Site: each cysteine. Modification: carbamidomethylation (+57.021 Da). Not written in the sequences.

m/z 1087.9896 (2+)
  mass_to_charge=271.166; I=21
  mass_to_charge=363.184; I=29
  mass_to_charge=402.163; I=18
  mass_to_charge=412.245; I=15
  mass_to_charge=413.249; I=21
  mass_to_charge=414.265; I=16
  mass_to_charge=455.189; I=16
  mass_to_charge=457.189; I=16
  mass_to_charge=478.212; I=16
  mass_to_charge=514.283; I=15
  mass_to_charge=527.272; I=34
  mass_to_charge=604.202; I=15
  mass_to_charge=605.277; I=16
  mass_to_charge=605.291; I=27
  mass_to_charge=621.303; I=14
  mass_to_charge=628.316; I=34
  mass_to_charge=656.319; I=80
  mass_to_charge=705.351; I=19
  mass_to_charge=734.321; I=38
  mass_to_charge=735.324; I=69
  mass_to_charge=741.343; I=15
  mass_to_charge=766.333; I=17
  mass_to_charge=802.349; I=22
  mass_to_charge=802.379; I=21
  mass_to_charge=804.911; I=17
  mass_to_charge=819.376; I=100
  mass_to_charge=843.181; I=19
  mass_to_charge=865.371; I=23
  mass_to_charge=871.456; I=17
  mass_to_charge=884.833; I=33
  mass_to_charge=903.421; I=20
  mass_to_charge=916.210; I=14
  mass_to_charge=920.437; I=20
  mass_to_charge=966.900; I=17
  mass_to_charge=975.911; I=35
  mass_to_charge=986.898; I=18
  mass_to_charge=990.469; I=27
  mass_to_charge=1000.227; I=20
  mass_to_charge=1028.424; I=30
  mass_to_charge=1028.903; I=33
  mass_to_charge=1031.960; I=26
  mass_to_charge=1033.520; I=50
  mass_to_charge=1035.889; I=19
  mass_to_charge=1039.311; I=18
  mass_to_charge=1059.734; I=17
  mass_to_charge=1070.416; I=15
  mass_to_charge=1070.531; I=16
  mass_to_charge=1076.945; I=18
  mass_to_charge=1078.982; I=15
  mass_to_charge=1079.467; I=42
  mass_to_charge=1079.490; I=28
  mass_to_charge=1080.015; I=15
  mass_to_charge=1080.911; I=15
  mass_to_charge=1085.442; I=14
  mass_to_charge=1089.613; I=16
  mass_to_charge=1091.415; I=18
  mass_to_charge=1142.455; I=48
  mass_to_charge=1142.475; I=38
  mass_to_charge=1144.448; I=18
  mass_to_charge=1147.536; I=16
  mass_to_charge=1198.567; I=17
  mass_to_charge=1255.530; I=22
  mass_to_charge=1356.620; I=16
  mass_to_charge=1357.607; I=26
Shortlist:
- LLNADEYTLNYMEQNTDK [secure]
Modifications: none; Formula: C93H143N23O35S; Theoretical neutral mass: 2173.9838 Da; Precursor error: -8.8 ppm; Explained intensity: 38%; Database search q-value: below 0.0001; Observed mass: 2173.965 Da
Assigned peaks:
y3	363.184
y5	605.291
y6	734.321
y7	865.371
y8	1028.424
y9	1142.475
y10	1255.530
y11	1356.620
b5	527.272
b6	656.319
b7	819.376
b8	920.437
b9	1033.520
b10	1147.536
b7-NH3	802.349
b8-NH3	903.421
p-H2O++	1078.982
p-NH3++	1079.490

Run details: Conditions of this sample: organism: Macaca fascicularis; material: sperm. Proteins were subjected to digestion with trypsin. Mass spectrometer used: timsTOF Pro.